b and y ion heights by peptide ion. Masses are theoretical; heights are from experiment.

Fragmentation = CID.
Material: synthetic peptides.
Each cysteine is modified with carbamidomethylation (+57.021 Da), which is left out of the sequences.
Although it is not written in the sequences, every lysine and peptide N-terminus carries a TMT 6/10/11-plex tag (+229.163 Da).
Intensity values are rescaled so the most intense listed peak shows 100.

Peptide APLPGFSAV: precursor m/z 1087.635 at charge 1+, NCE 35
398.26,5 <b2>; 511.34,75 <b3>
577.30,100 <y6>; 608.40,1 <b4>
665.42,12 <b5>; 690.38,4 <y7>
787.43,73 <y8>; 812.49,43 <b6>
899.52,36 <b7>; 970.56,47 <b8>

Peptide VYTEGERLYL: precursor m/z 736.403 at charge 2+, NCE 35
295.17,7 <y2>; 329.24,42 <b1>
440.23,1 <y7++>; 492.30,28 <b2>
532.78,94 <b7++>; 564.35,41 <y4>
572.29,6 <y9++>; 589.32,52 <b8++>
593.35,26 <b3>; 670.86,59 <b9++>
693.39,23 <y5>; 722.39,68 <b4>
750.41,78 <y6>; 779.41,17 <b5>
879.46,16 <y7>; 908.46,54 <b6>
980.50,34 <y8>; 1064.56,3 <b7>
1143.57,100 <y9>; 1177.64,3 <b8>

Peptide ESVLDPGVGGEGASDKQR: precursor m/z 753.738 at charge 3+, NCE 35
330.72,10 <y3++>; 359.21,3 <b1>
446.24,3 <b2>; 495.78,10 <y7++>
545.31,5 <b3>; 588.81,1 <y9++>
617.32,3 <y10++>; 658.40,4 <b4>
660.44,7 <y3>; 666.86,2 <y11++>
695.37,1 <y12++>; 743.89,75 <y13++>
773.42,100 <b5>; 775.46,7 <y4>
857.95,2 <y15++>; 862.49,1 <y5>
927.50,3 <b7>; 951.00,3 <y17++>
990.55,3 <y7>; 1026.57,2 <b8>
1043.05,2 <b17++>; 1233.64,2 <y10>
1269.65,2 <b11>; 1332.71,2 <y11>
1486.78,1 <y13>; 1599.77,3 <b15>
1601.81,1 <y14>

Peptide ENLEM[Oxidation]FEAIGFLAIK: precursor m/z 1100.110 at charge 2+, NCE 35
359.21,9 <b1>; 376.28,41 <y1>
473.26,12 <b2>; 489.36,30 <y2>
560.40,34 <y3>; 586.34,16 <b3>
673.48,21 <y4>; 715.38,42 <b4>
820.55,17 <y5>; 862.42,15 <b5>
863.99,4 <y13++>; 877.57,100 <y6>
921.01,2 <y14++>; 990.65,36 <y7>
1009.49,13 <b6>; 1061.69,35 <y8>
1138.53,29 <b7>; 1190.73,20 <y9>
1209.57,34 <b8>; 1322.65,52 <b9>
1337.80,23 <y10>; 1379.67,13 <b10>
1484.84,15 <y11>; 1526.74,14 <b11>
1613.88,9 <y12>; 1639.82,16 <b12>
1710.86,17 <b13>; 1726.97,3 <y13>
1823.95,20 <b14>; 1841.01,7 <y14>

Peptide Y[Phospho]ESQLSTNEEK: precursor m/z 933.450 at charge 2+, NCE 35
376.28,71 <y1>; 468.75,2 <y6++>
473.20,34 <b1>; 505.32,65 <y2>
525.29,1 <y7++>; 589.32,1 <y8++>
602.24,57 <b2>; 632.83,3 <y9++>
634.36,33 <y3>; 689.27,15 <b3>
697.35,1 <y10++>; 748.40,52 <y4>
817.33,100 <b4>; 849.45,70 <y5>
936.48,13 <y6>; 1017.45,7 <b6>
1049.57,69 <y7>; 1118.50,4 <b7>
1177.63,23 <y8>; 1232.54,21 <b8>
1264.66,70 <y9>; 1361.58,45 <b9>
1393.70,35 <y10>; 1490.62,48 <b10>

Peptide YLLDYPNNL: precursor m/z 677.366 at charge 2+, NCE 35
246.14,1 <y2>; 393.23,1 <b1>
457.24,51 <y4>; 506.32,3 <b2>
619.40,9 <b3>; 620.30,14 <y5>
734.43,15 <b4>; 735.33,9 <y6>
848.41,1 <y7>; 897.49,100 <b5>
1108.59,5 <b7>

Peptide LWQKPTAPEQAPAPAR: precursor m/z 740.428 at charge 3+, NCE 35
343.25,22 <b1>; 355.70,3 <y7++>
468.75,5 <y9++>; 504.27,2 <y10++>
507.83,62 <b4++>; 511.30,23 <y5>
529.33,11 <b2>; 556.36,3 <b5++>
582.34,9 <y6>; 603.32,3 <y12++>
606.88,31 <b6++>; 642.40,49 <b7++>
657.39,17 <b3>; 690.92,5 <b8++>
710.39,25 <y7>; 755.45,22 <b9++>
781.95,25 <y13++>; 819.47,18 <b10++>
839.44,5 <y8>; 845.98,20 <y14++>
854.99,42 <b11++>; 903.52,6 <b12++>
936.49,65 <y9>; 939.02,100 <y15++>
987.56,3 <b14++>; 1007.53,11 <y10>
1014.65,9 <b4>; 1023.08,23 <b15++>
1108.57,3 <y11>; 1205.63,48 <y12>
1283.79,6 <b7>

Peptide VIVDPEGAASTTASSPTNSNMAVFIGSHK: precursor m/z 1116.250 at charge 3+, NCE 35
329.24,5 <b1>; 376.28,24 <y1>
442.32,12 <b2>; 459.27,7 <y6++>
508.81,2 <y7++>; 513.33,14 <y2>
541.39,26 <b3>; 544.33,7 <y8++>
600.37,14 <y3>; 609.85,2 <y9++>
656.42,100 <b4>; 657.39,81 <y4>
666.87,2 <y10++>; 710.38,7 <y11++>
753.47,5 <b5>; 767.41,7 <y12++>
770.47,36 <y5>; 817.93,5 <y13++>
866.46,38 <y14++>; 882.51,21 <b6>
909.97,14 <y15++>; 917.54,74 <y6>
939.53,12 <b7>; 953.49,10 <y16++>
1010.57,26 <b8>; 1016.61,33 <y7>
1039.53,17 <y18++>; 1081.61,43 <b9>
1087.65,43 <y8>; 1090.05,31 <y19++>
1133.57,10 <y20++>; 1168.64,17 <b10>
1204.61,10 <y22++>; 1218.69,17 <y9>
1233.12,7 <y23++>; 1269.69,12 <b11>
1297.64,7 <y24++>; 1332.73,17 <y10>
1346.17,83 <y25++>; 1370.74,14 <b12>
1403.68,7 <y26++>; 1419.76,12 <y11>
1441.77,21 <b13>; 1486.24,5 <b28++>
1509.76,7 <y28++>; 1528.81,17 <b14>
1533.80,10 <y12>; 1615.84,24 <b15>
1634.85,5 <y13>; 1731.90,26 <y14>
1813.94,2 <b17>; 1818.94,7 <y15>
1905.97,7 <y16>

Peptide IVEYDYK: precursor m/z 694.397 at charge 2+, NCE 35
343.25,22 <b1>; 376.28,7 <y1>
442.32,14 <b2>; 539.34,100 <y2>
571.37,24 <b3>; 654.37,10 <y3>
734.43,7 <b4>; 817.43,23 <y4>
849.46,84 <b5>; 946.47,19 <y5>
1012.52,5 <b6>; 1045.54,37 <y6>

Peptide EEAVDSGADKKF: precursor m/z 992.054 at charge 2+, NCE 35
359.21,6 <b1>; 488.26,19 <b2>
523.34,5 <y2>; 559.29,18 <b3>
562.35,1 <y6++>; 605.86,31 <y7++>
658.36,15 <b4>; 663.38,3 <y8++>
712.91,2 <y9++>; 730.89,3 <b10++>
748.43,9 <y10++>; 773.39,99 <b5>
812.95,10 <y11++>; 860.42,8 <b6>
880.60,100 <y3>; 909.51,35 <b11++>
917.44,7 <b7>; 995.63,4 <y4>
1066.67,3 <y5>; 1103.51,78 <b9>
1123.69,10 <y6>; 1210.72,91 <y7>
1325.75,19 <y8>; 1424.81,7 <y9>
1460.76,4 <b10>; 1495.85,9 <y10>
1624.89,4 <y11>